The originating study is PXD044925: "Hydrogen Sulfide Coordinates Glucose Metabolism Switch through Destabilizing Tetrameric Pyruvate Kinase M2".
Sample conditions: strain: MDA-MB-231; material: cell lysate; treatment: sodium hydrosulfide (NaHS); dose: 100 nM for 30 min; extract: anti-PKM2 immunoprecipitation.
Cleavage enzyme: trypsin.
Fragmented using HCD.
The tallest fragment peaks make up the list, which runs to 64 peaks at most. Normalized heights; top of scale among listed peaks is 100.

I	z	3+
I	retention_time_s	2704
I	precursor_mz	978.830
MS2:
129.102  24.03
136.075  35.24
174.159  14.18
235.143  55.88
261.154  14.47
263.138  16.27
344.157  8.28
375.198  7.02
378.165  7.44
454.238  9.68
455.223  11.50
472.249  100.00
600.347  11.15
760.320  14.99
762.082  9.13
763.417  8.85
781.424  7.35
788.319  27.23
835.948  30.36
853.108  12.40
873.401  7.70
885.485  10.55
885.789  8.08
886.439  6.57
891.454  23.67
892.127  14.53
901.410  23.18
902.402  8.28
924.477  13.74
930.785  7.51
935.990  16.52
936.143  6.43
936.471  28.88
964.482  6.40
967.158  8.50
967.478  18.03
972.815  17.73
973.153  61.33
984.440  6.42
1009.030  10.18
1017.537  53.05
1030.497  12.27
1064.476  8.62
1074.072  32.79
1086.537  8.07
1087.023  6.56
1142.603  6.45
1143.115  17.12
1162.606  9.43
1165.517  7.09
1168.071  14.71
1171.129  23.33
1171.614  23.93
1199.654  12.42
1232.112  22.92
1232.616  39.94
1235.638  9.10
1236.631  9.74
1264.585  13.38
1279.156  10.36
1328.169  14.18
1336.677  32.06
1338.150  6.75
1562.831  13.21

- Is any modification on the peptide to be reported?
  Negative.

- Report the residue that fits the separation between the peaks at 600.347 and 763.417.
  Observed difference: 163.070. Matching residue: tyrosine (Y). Residue mass: 163.063.

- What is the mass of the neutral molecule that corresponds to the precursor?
  Taking the proton mass 1.00728 off the m/z and then multiplying by 3 gives 2933.468 Da.

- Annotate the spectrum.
  472.249 (y4); 973.153 (precursor-NH3^3+); 235.143 (a2); 1017.537 (y17^2+); 1232.616 (b21^2+ iso1); 136.075 (immonium Y); 1074.072 (y18^2+); 1336.677 (y23^2+); 835.948 (y14^2+); 788.319 (b7); 129.102 (y1-H2O); 891.454 (y23^3+); 1171.129 (y20^2+); 901.410 (b8); 1232.112 (b21^2+); 972.815 (precursor-H2O^3+); 263.138 (b2); 760.320 (a7); 1168.071 (b20^2+); 261.154 (y2); 1328.169 (y23-NH3^2+); 924.477 (y24^3+); 1264.585 (b11); 853.108 (y22^3+); 455.223 (y4-NH3); 600.347 (y5); 885.485 (y15^2+); 1279.156 (y22^2+); 1009.030 (y17-NH3^2+); 454.238 (y4-H2O); 1162.606 (y20-NH3^2+); 1235.638 (y21^2+); 763.417 (y6); 1064.476 (b9); 1086.537 (b19^2+); 378.165 (b3); 1165.517 (b10); 375.198 (y3); 1142.603 (y19^2+)

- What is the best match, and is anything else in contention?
  - YVDSEGHLYTVPIREQGNIYKPNNK (0.99)